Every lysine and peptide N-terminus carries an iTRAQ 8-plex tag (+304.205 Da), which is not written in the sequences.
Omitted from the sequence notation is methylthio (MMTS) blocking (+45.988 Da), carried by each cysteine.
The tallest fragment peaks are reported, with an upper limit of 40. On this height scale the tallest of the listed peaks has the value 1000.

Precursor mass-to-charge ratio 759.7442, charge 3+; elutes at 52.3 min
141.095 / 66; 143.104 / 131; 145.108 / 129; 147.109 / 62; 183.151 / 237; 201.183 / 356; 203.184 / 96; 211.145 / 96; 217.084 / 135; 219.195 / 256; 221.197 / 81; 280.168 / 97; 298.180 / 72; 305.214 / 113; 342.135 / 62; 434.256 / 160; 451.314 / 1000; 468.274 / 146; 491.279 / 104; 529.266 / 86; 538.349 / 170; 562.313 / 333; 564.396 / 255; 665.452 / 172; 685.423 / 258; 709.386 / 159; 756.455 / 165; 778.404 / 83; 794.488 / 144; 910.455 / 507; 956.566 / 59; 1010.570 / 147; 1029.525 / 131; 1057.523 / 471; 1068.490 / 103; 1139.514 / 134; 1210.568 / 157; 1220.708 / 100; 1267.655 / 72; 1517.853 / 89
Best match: EGAFSNFPISEETIK [near certain, 99%]
Modified residues: only the fixed ones; Error: -1.8 ppm; Matched intensity: 60%; Bonds covered: 11 of 14; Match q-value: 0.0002; Precursor neutral mass: 2276.211 Da; Order taken from the database: S5-N6, P8-I9, S10-E11
Explained peaks: 451.314 = y1 +K; 564.396 = y2 +I; 665.452 = y3 +T; 794.488 = y4 +E; 1010.570 = y6 +SE; 1220.708 = y8 +PI; 434.256 = b1 +E; 491.279 = b2 +G; 562.313 = b3 +A; 709.386 = b4 +F; 910.455 = b6 +SN; 1057.523 = b7 +F; 1267.655 = b9 +PI; 778.404 = b5-18; 1029.525 = a7; 183.151 = int(PI-28); 211.145 = int(PI); 305.214 = cleaved tag

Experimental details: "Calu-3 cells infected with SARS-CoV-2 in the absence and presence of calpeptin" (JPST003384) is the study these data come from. The material is from Homo sapiens. Conditions of this sample: strain: Calu-3; material: cells. Peptides were generated by digestion with trypsin. The instrument was TripleTOF 5600.